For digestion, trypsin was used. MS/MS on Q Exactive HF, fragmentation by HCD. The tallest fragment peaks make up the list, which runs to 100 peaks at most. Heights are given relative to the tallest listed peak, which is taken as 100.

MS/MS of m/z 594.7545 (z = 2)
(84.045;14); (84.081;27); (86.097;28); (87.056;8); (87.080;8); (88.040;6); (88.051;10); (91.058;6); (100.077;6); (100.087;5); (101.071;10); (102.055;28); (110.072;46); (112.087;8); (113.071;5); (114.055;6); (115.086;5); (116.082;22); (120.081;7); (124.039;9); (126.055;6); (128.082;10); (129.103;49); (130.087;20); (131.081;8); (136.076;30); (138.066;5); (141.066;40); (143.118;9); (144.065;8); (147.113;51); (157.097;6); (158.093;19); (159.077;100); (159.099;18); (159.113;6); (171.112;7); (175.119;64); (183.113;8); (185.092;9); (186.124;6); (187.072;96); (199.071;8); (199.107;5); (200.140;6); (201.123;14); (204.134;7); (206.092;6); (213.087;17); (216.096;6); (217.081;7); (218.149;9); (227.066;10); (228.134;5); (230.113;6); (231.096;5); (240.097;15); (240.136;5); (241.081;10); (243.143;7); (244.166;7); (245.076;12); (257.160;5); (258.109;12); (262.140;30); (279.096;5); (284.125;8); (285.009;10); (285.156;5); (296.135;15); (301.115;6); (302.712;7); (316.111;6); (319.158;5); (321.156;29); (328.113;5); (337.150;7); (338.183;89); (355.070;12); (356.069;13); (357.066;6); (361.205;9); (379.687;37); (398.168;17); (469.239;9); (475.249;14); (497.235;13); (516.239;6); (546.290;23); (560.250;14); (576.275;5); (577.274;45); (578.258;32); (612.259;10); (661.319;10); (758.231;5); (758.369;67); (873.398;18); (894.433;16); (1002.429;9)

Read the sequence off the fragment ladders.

Precursor: m/z 594.7545; charge: 2+; neutral mass: 1187.494 Da.

y ions read from the C-terminal end; the starting point is water plus a proton (19.018):
y1 147.113: +128.095 = K
y2 262.140: +115.027 = D
y3 361.205: +99.065 = V
y4 475.249: +114.044 = N
y5 546.290: +71.041 = A
y6 661.319: +115.029 = D
y7 758.369: +97.050 = P
y8 873.398: +115.029 = D
y9 1002.429: +129.031 = E
Gap from the last y ion to MH+: 186.07 = a gap that may be W, or A + D, or E + G (this step gives no order)

b series, read from the N-terminus, starting from a proton (1.007):
b? 187.072: +186.065 = a gap that may be W, or A + D, or E + G (this step gives no order)
b? 316.111: +129.039 = E

These steps get as far as [186.065 Da]EDPDANVDK, leaving the gaps open.

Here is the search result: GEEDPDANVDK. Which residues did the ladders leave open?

- GE: calculated 186.064, observed 186.065
The whole peptide comes to 1187.494 Da, against 1187.494 measured.

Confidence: firm, 99%
Annotated peaks: 84.045 [imm(E-H2O)] | 84.081 [imm(K-NH3)] | 87.056 [imm(N)] | 88.040 [imm(D)] | 102.055 [imm(E)] | 129.103 [y1-H2O] | 130.087 [y1-NH3] | 147.113 [y1] | 159.077 [a2] | 187.072 [b2] | 262.140 [y2] | 284.125 [internal PDA] | 285.156 [internal ANV] | 301.115 [internal DAN] | 316.111 [b3] | 328.113 [internal DPD] | 361.205 [y3] | 379.687 [y7(2+)] | 398.168 [internal PDAN] | 475.249 [y4] | 497.235 [internal PDANV] | 546.290 [y5] | 612.259 [internal PDANVD] | 661.319 [y6] | 758.369 [y7] | 873.398 [y8] | 1002.429 [y9]